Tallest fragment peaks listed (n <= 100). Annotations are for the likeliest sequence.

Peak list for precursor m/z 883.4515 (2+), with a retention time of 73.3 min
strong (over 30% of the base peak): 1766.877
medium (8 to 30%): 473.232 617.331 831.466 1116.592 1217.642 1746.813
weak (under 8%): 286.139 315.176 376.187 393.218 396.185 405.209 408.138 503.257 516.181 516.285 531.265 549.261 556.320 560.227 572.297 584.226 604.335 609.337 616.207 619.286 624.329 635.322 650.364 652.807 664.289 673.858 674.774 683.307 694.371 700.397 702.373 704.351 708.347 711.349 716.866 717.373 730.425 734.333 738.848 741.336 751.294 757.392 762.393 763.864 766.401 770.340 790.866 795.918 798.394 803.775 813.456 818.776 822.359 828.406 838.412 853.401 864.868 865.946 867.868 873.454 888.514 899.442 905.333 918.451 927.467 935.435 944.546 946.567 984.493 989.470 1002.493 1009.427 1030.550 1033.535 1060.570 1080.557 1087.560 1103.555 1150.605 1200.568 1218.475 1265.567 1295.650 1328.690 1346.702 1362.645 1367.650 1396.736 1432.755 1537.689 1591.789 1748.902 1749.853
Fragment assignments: {"516.29": "y(4)", "617.33": "y(5) +T", "730.43": "y(6) +I", "831.47": "y(7) +T", "944.55": "y(8) +L", "1116.59": "y(10) +GD", "1217.64": "y(11) +T", "716.87": "y(13)^2 +SQ", "766.40": "y(14)^2 +V", "549.26": "b(5)", "822.36": "b(8) +TGD", "935.44": "b(9) +L", "1591.79": "b(15)", "813.46": "y(7)-H2O", "1328.69": "y(12)-NH3", "708.35": "y(13)-NH3^2", "757.39": "y(14)-H2O^2", "286.14": "int(GDL)", "717.37": "y(13)^2 isotope"}
Top candidate: FSVSQTGDLTITNVQR
Estimated confidence: 99%
Modified residues: none
Chemical formula: C75H124N22O27
Theoretical neutral mass: 1764.9006 Da
Mass error: -6.9 ppm
Bonds covered: 10 of 15
Source protein: Roundabout homolog 1 (ROBO1, Q9Y6N7)
Location: 405-420
Neutral mass: 1764.888 Da
Residues whose order the peaks leave open: F1-S2, S4-Q5, G7-D8, N13-Q15
Apparently also in the isolation window: IEYDTFGELKVPNDK/2 at m/z 884.44, with y(4) 473.23, y(5) 572.30, y(6) 700.40, b(11) 1295.65

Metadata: Source species: Homo sapiens. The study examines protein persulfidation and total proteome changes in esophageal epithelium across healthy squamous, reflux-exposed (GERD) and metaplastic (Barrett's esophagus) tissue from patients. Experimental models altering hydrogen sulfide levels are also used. Biopsies lysed in HEN buffer with NBF-Cl; persulfidated proteins enriched (dimedone-based switch) or total proteome after methanol/chloroform precipitation; trypsin digestion, HLB desalting; nanoLC C18 gradient, timsTOF Pro 2 PASEF DDA; PEAKS Online. Experimental condition: material: esophageal biopsy. Proteolytic enzyme: trypsin. Acquisition was done on timsTOF Pro 2.